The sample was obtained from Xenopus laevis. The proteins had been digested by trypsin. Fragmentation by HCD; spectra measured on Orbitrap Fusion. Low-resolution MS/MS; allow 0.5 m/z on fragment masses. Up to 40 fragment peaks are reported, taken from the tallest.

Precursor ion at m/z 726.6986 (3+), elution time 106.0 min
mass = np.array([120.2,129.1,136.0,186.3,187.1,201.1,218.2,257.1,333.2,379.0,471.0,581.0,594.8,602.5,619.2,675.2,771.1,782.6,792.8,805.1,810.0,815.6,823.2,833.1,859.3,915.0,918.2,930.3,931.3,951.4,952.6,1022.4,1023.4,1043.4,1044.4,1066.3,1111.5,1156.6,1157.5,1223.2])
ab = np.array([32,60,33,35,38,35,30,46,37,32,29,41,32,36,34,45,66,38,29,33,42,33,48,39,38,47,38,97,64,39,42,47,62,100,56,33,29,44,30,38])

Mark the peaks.
m/z 218.2: y2 +AK
m/z 333.2: y3 +D
m/z 675.2: y6 +QTL
m/z 951.4: y8 +EF
m/z 1022.4: y9 +A
m/z 187.1: b3++ +KDE
m/z 859.3: b7
m/z 930.3: b8 +A
m/z 1043.4: b9 +L
m/z 1156.6: b10 +I
m/z 931.3: b8 iso1
m/z 1044.4: b9 iso1
m/z 1157.5: b10 iso1

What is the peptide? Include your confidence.
KDEEDLEALIAEFQTLDAK (confident, 99%)